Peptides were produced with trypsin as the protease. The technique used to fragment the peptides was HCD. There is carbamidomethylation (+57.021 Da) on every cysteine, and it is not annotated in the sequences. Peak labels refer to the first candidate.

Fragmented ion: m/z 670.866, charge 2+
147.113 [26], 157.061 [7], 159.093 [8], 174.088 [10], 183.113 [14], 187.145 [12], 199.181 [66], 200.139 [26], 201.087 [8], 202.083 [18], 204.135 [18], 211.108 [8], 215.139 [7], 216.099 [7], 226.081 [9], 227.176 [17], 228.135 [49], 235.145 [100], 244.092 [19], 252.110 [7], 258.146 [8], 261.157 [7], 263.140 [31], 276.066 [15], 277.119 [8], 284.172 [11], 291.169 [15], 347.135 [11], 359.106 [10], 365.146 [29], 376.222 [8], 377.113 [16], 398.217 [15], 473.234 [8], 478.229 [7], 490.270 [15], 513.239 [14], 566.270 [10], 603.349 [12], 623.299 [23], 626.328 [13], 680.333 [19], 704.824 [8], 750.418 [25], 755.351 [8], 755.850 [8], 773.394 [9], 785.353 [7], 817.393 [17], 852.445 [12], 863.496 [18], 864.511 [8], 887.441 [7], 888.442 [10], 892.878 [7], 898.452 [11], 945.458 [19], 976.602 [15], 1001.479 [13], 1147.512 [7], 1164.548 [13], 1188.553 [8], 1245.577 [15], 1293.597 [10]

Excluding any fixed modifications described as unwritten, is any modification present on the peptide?
Modifications to report: none.

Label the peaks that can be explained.
147.113,y_1
376.222,y_3
490.270,y_4
603.349,y_5
750.418,y_6
863.496,y_7
976.602,y_8
202.083,b_2
365.146,b_3
478.229,b_4
258.146,y_2-NH3
473.234,y_4-NH3
347.135,b_3-H2O
174.088,a_2

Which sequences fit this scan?
NSYLIFINTQK - 0.99
Another precursor seems to contribute: YVLNINEYNNFLDNHK (3+, m/z 670.66): b_2 263.140, y_2 284.172, y_3 398.217, y_5 626.328, y_6 773.394, y_7 887.441, y_8 1001.479, y_9 1164.548, y_10 1293.597